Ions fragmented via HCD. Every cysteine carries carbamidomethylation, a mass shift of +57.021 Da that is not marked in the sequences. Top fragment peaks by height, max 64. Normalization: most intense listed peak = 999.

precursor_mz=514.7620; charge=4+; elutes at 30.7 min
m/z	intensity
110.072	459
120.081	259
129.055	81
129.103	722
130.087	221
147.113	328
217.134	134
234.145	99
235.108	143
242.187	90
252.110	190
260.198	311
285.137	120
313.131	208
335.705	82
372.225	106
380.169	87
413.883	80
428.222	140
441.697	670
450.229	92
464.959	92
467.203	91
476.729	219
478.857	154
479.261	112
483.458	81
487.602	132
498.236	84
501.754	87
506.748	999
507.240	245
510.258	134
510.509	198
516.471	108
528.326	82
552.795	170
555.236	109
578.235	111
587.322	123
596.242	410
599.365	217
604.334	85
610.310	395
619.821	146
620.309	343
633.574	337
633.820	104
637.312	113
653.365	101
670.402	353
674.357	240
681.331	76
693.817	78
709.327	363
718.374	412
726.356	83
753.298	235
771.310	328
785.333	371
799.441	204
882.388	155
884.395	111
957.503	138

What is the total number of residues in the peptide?
The peptide is 18 residues long.

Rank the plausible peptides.
HNQSELKDFGTEAARPQK
Confidence in the match: confident, 99%

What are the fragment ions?
110.07: imm(H); 120.08: imm(F); 129.10: y1-18; 130.09: y1-17; 147.11: y1; 242.19: internal LK; 252.11: b2; 335.71: y6(2+); 372.23: y3; 380.17: b3; 467.20: b4; 476.73: b8(2+); 479.26: y9(2+); 487.60: y13(3+); 510.26: prec-18(4+); 510.51: prec-17(4+); 528.33: y4; 552.80: y10(2+); 578.24: b5-18; 596.24: b5; 599.37: y5; 610.31: y11(2+); 637.31: b17(3+); 670.40: y6; 674.36: y12(2+); 681.33: a6; 693.82: b12(2+); 709.33: b6; 799.44: y7

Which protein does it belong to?
Sclerostin (SOST, Q9BQB4), residues 174 to 191.

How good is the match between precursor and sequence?
Calc. m/z 514.7606, error +2.7 ppm.

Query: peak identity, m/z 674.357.
The peak at m/z 674.357 belongs to y12(2+), i.e. the last 12 residues (KDFGTEAARPQK), charge 2+.

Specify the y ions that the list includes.
y1, y3, y4, y5, y6, y7, y9, y10, y11, y12 and y13.